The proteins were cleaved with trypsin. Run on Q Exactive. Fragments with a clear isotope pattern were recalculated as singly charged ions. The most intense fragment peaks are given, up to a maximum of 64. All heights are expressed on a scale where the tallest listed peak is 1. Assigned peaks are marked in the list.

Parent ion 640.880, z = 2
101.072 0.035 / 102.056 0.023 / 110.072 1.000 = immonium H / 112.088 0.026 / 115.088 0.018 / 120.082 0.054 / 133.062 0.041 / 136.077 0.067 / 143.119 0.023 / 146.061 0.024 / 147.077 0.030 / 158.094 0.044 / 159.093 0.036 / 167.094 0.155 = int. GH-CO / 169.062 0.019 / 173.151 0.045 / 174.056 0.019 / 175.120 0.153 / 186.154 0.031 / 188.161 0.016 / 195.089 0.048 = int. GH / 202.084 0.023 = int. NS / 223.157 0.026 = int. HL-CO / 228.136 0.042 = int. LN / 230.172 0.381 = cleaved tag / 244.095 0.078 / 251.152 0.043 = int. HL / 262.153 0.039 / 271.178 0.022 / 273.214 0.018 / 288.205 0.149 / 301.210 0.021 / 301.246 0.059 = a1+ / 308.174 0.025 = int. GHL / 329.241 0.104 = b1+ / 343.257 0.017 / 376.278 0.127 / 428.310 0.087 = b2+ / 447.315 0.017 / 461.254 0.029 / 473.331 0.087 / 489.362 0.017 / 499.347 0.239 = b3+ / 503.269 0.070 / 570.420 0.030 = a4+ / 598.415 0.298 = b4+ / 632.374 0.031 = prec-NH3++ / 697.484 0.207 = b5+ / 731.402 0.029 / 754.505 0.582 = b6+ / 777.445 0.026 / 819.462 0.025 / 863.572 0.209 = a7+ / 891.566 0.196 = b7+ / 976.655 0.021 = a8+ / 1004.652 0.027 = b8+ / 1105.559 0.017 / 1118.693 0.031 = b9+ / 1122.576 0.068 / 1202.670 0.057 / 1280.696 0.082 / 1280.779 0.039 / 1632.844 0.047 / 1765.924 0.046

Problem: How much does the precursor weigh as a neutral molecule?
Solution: M = (m/z − 1.00728) × 2 = 1279.745 Da.

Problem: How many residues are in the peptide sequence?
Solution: It contains 11 residues.

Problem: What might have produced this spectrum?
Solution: (tmt)-VVAVVGHLNSG (prob. 0.99)

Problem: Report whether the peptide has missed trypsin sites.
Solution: No.

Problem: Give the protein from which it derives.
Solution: ABC-type transporter, periplasmic component: HAAT family (livK2, Q0K7B6), residues 120 to 130.

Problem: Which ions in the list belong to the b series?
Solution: b1, b2, b3, b4, b5, b6, b7, b8 and b9.

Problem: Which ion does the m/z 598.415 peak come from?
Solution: m/z 598.415 = b4+; the first 4 residues (VVAV), charge 1+.